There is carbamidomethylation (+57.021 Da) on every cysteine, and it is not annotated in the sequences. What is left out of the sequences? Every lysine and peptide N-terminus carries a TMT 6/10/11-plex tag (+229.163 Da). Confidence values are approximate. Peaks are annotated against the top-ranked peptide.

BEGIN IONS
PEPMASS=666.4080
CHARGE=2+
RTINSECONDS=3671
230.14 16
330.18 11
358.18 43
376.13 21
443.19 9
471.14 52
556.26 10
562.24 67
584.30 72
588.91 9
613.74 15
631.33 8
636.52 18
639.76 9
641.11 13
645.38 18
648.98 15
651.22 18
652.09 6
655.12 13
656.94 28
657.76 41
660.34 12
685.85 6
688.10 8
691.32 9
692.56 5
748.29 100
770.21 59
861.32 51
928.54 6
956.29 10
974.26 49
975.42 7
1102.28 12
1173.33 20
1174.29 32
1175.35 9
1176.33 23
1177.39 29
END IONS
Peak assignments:
376.13 → y1 +K
562.24 → y2 +W
691.32 → y3 +E
748.29 → y4 +G
861.32 → y5 +I
974.26 → y6 +L
471.14 → b2 +QL
584.30 → b3 +I
770.21 → b5 +GE
330.18 → a1
443.19 → a2
556.26 → a3
928.54 → a6
358.18 → b1 or y1-H2O
975.42 → y6 isotope
ID: QLIGEWK (confidence 0.99)
Mods: only the fixed ones | Calculated mass: 1330.8015 Da | Precursor mass error: -0.0 ppm | Matched intensity: 59% | Bonds covered: 6 of 6 | Protein: Phospholipid phosphatase-related protein type 3 (Plppr3, Q7TPB0) | Residues: 404-410

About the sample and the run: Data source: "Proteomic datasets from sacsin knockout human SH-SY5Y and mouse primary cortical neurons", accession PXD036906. The biological source of the sample is Mus musculus. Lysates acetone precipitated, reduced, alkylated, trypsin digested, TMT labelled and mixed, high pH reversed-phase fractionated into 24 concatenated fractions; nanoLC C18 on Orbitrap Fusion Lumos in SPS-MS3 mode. The enzyme used for digestion was trypsin. Precursor fragmentation: CID. Fragment tolerance: 0.5 m/z.